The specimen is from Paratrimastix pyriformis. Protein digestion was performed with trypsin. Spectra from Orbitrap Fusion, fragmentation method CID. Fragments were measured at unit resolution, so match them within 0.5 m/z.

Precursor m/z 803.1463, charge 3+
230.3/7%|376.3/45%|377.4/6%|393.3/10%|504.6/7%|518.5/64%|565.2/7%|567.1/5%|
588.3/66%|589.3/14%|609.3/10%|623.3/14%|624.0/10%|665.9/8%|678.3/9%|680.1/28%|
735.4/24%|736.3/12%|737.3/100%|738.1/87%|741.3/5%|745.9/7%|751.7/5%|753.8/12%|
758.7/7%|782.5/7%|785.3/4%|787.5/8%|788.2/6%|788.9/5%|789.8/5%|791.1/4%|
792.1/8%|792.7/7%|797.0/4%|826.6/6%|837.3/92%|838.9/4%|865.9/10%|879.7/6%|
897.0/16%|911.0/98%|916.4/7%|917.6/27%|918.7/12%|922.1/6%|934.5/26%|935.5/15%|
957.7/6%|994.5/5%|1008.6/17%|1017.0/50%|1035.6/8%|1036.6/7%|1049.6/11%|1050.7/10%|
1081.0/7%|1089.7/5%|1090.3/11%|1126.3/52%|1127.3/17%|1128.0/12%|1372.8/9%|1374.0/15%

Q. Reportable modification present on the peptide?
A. Affirmative: a TMT 6/10/11-plex tag on the N-terminus, a TMT 6/10/11-plex tag on K5 and a TMT 6/10/11-plex tag on K15.

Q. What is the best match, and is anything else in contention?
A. (tmt)-YTALK(tmt)PLLDQAFPDK(tmt) (99%)

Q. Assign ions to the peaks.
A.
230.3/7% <?>|376.3/45% <y1>|377.4/6% <y1 iso1>|393.3/10% <b1>|504.6/7% <?>|518.5/64% <b5++>|565.2/7% <b3>|567.1/5% <?>|
588.3/66% <y3>|589.3/14% <y3 iso1>|609.3/10% <?>|623.3/14% <b7++>|624.0/10% <?>|665.9/8% <?>|678.3/9% <b4>|680.1/28% <b8++>|
735.4/24% <y4>|736.3/12% <y4 iso1>|737.3/100% <b9++>|738.1/87% <?>|741.3/5% <?>|745.9/7% <?>|751.7/5% <?>|753.8/12% <?>|
758.7/7% <?>|782.5/7% <?>|785.3/4% <?>|787.5/8% <?>|788.2/6% <?>|788.9/5% <?>|789.8/5% <?>|791.1/4% <?>|
792.1/8% <?>|792.7/7% <?>|797.0/4% <?>|826.6/6% <?>|837.3/92% <b11++>|838.9/4% <?>|865.9/10% <y11++>|879.7/6% <?>|
897.0/16% <?>|911.0/98% <b12++>|916.4/7% <y6-H2O>|917.6/27% <y6-NH3>|918.7/12% <y6-NH3 iso1>|922.1/6% <y12++>|934.5/26% <y6>|935.5/15% <y6 iso1>|
957.7/6% <y13++>|994.5/5% <?>|1008.6/17% <y14++>|1017.0/50% <b14++>|1035.6/8% <b5>|1036.6/7% <?>|1049.6/11% <y7>|1050.7/10% <?>|
1081.0/7% <?>|1089.7/5% <?>|1090.3/11% <?>|1126.3/52% <?>|1127.3/17% <?>|1128.0/12% <?>|1372.8/9% <y10>|1374.0/15% <?>